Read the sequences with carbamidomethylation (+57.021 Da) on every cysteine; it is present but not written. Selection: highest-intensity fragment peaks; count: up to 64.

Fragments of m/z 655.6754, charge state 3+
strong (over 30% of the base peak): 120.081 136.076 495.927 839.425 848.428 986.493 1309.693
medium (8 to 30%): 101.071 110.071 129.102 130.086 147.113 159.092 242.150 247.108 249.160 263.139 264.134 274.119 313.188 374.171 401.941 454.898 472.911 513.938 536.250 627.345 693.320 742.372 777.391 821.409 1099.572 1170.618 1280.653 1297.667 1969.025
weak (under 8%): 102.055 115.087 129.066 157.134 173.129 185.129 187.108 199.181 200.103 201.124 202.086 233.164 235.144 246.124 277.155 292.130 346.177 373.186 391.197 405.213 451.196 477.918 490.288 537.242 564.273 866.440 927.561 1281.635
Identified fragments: 147.113 (y1 +K); 490.288 (y4 +TLE); 627.345 (y5 +H); 742.372 (y6 +D); 839.425 (y7 +P); 986.493 (y8 +F); 1099.572 (y9 +I); 1170.618 (y10 +A); 292.130 (b2 +QY); 391.197 (b3 +V); 866.440 (b7); 129.102 (y1-H2O); 130.086 (y1-NH3); 821.409 (y7-H2O); 1280.653 (y11-H2O); 1281.635 (y11-NH3); 274.119 (b2-H2O); 373.186 (b3-H2O); 374.171 (b3-NH3); 536.250 (b4-H2O); 777.391 (b6-H2O); 848.428 (b7-H2O); 101.071 (a1); 264.134 (a2); 157.134 (internal AI-CO); 185.129 (internal AI); 200.103 (internal QA); 235.144 (internal YV-CO); 242.150 (internal LQ); 249.160 (internal YL-CO); 263.139 (internal YV); 277.155 (internal YL); 313.188 (internal LQA); 405.213 (internal YLQ); 451.196 (internal PDHT); 564.273 (internal PDHTL); 693.320 (internal PDHTLE); 102.055 (immonium E); 110.071 (immonium H); 120.081 (immonium F); 136.076 (immonium Y)
Assignment: QYVYLQAIFPDHTLEK
P(correct): 0.99
Theoretical neutral mass: 1964.0044 Da; Matched intensity: 69%; Protein match: Complement C3a.1 precursor (c3a.1, A0A8M1P7C1); Taxon: Danio rerio; Order not shown by the fragments: Q1-Y2, Y4-Q6, T13-E15

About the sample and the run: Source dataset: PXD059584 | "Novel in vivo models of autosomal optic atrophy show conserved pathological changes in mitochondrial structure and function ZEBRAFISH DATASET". This one is from Danio rerio. The sample: material: larval heads. enzyme=trypsin. The instrument was Q Exactive. These are deconvoluted peaks, so an ion of higher charge, the precursor included, can appear at its 1+ m/z.